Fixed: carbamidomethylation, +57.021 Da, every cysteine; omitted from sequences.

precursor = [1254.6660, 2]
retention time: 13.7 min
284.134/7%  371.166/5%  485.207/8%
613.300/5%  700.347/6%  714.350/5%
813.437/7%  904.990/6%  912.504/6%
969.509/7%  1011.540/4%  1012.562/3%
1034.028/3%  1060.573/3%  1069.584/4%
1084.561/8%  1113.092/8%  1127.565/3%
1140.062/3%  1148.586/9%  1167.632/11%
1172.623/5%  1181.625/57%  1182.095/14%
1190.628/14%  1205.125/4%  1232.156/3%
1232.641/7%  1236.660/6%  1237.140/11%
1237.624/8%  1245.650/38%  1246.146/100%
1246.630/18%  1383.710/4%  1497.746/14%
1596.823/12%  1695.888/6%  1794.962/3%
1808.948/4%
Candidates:
  VLQTEELVVNKQQRETKNSHQ, probability 0.99
Mods: none
Calculated monoisotopic mass: 2507.3092 Da
Precursor mass error: +3.3 ppm
Bonds covered: 17 of 20
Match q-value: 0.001
Source protein: Semenogelin-2 (SEMG2, Q02383)
Organism: Homo sapiens
Assigned peaks:
mz,ion
284.13,y2
371.17,y3
485.21,y4
613.30,y5
700.35,b6
714.35,y6
813.44,b7
904.99,y15^2
912.50,b8
969.51,y16^2
1012.56,b17^2
1034.03,y17^2
1060.57,b18-H2O^2
1069.58,b18^2
1084.56,y18^2
1113.09,b19^2
1127.57,y9
1140.06,y19-NH3^2
1148.59,y19^2
1172.62,b20-H2O^2
1181.63,b20^2
1205.13,y20^2
1236.66,b11-NH3
1245.65,parent-H2O^2
1246.15,parent-NH3^2
1383.71,y11
1497.75,y12
1596.82,y13
1695.89,y14
1794.96,b15
1808.95,y15

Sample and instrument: organism=Homo sapiens. The sample: material: sperm; extract: acid-extracted protamines, gel bands of protamine 1 and 2. Proteolysis: chymotrypsin. Instrument | Orbitrap Fusion Lumos.